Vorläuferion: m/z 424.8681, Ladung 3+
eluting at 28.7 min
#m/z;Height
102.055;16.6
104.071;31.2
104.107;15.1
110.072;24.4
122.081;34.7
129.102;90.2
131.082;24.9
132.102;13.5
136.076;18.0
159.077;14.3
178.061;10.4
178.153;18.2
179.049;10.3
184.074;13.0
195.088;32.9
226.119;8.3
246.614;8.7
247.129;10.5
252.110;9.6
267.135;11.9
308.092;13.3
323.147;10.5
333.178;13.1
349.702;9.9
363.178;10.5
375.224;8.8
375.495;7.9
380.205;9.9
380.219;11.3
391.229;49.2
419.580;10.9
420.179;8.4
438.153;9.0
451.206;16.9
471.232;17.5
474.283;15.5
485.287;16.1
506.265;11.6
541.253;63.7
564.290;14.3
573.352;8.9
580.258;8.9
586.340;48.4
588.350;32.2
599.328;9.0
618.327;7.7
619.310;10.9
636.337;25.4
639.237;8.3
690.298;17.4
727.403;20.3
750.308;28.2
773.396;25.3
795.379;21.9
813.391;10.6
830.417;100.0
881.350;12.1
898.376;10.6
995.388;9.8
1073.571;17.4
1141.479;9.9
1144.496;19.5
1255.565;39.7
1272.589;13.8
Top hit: KNHEEEMKDL 90%
Mods: none | Calculated mass: 1271.5816 Da | Error: +0.7 ppm | Backbone bonds with an ion: 6 of 9 | Organism: Homo sapiens | Neutral mass: 1271.582 Da
Explained peaks:
102.055 imm E
110.072 imm H
132.102 y1
226.119 b2-NH3
246.614 b4-NH3^2+
247.129 y2
363.178 b3-NH3
375.224 y3
380.205 b3
506.265 y4
750.308 b6-NH3
881.350 b7-NH3
898.376 b7
1144.496 y9
1272.589 parent

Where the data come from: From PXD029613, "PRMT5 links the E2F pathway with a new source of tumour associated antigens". Sample: Homo sapiens. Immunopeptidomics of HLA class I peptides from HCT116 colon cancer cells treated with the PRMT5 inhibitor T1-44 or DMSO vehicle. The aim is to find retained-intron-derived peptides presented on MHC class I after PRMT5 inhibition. Sample details: strain: HCT116; material: colon cancer cells. Keep in mind that nobody digested this sample with a protease before measuring it. The instrument was Orbitrap Fusion Lumos.